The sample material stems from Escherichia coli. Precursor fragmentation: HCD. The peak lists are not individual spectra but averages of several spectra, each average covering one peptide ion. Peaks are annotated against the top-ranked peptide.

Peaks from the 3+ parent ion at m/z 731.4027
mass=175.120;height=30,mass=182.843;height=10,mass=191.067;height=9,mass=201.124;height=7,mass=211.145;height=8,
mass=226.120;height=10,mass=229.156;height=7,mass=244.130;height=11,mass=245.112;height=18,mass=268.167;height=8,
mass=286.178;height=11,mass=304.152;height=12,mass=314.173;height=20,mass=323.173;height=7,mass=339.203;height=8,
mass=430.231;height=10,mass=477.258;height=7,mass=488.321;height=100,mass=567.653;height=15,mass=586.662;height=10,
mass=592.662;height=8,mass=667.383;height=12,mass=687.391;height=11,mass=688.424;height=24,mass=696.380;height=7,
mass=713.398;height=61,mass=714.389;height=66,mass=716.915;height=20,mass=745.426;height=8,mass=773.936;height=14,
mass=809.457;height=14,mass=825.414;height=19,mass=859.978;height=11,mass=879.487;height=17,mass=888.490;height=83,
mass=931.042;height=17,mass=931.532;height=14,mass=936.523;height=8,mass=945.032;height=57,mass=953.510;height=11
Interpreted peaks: b18(2+) = 888.49 | b19(2+) = 945.03 | b13(2+) = 716.92 | b7 = 825.41 | b18-H2O(2+) = 879.49 | b16(2+) = 809.46 | b15(2+) = 773.94 | y3 = 304.15 | b12(2+) = 667.38 | b17(2+) = 859.98 | b8 = 953.51 | y2 = 191.07 | internal PVA = 268.17 | b14(2+) = 745.43 | b19-NH3(2+) = 936.52 | b8(2+) = 477.26
Possible peptides:
- RFQQAGHKPVALVGGATGLIGD (confidence 99%)
Modifications: none
Formula: C97H158N30O28
Cleavages seen: 11 of 21
Protein match: Tyrosine--tRNA ligase (tyrS, P0AGJ9)
Location: 60-81
Taxon: Escherichia coli
Stretches of unproven order: R1-H7, P9-L12, G21-D22